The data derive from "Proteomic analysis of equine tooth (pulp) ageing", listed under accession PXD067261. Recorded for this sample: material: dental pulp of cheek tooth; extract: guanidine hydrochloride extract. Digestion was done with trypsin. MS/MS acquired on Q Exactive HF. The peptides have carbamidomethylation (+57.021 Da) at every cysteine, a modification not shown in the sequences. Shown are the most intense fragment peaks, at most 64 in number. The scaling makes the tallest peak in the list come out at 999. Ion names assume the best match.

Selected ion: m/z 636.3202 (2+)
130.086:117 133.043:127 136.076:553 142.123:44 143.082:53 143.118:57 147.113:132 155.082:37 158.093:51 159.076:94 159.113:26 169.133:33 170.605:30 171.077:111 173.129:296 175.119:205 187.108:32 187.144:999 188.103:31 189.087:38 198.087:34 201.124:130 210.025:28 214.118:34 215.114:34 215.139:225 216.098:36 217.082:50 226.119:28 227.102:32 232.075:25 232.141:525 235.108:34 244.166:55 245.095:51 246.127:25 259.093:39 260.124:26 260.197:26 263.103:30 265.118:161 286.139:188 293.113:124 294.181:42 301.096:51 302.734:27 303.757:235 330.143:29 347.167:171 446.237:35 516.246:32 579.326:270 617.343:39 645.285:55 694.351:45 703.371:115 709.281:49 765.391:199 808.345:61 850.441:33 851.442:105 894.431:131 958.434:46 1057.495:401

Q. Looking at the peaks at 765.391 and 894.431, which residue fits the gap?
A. Gap: 129.040 | Match: glutamate (E) | Residue mass: 129.043

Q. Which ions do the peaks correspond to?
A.
175.119: y(1)
579.326: y(4)
694.351: y(5)
765.391: y(6)
894.431: y(7)
1057.495: y(8)
215.139: b(2)
158.093: y(1)-NH3
187.144: a(2)
265.118: int. YE-CO
293.113: int. YE
136.076: immonium Y

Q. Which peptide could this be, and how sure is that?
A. TIYEADLQYR (prob. 99%)